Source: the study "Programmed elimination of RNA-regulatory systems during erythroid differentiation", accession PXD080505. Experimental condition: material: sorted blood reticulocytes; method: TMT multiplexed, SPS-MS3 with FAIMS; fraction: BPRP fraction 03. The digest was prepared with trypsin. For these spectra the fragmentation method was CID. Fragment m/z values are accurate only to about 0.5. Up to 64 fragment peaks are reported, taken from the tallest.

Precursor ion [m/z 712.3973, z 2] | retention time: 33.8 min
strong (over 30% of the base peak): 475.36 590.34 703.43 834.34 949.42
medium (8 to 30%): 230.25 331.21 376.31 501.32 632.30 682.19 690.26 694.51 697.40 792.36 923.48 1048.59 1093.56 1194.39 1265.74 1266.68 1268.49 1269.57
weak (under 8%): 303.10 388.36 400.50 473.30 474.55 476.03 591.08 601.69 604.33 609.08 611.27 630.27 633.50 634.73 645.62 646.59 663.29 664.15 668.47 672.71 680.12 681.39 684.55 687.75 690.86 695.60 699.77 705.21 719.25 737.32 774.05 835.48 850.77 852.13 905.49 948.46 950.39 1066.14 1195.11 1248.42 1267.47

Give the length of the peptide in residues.
9 residues in total.

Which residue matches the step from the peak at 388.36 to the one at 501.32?
Spacing 112.96 -> leucine or isoleucine (L/I), residue mass 113.08.

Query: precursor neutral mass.
1422.780 Da, calculated as (m/z − 1.00728) × 2.

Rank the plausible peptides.
[TMT6plex]-TGLMSDDVK[TMT6plex] (0.99)

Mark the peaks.
331.21 = b1, 376.31 = y1, 388.36 = b2, 473.30 = a3, 475.36 = y2, 501.32 = b3, 590.34 = y3, 604.33 = a4, 632.30 = b4, 633.50 = b4 M+1, 703.43 = p-H2O(2+), 719.25 = b5, 792.36 = y5, 834.34 = b6, 835.48 = b6 M+1, 905.49 = y6-H2O, 923.48 = y6, 949.42 = b7, 950.39 = b7 M+1, 1048.59 = b8, 1093.56 = y8

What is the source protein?
HECT-type E3 ubiquitin transferase (Herc1, E9PZP8, Mus musculus), residues 2440 to 2448.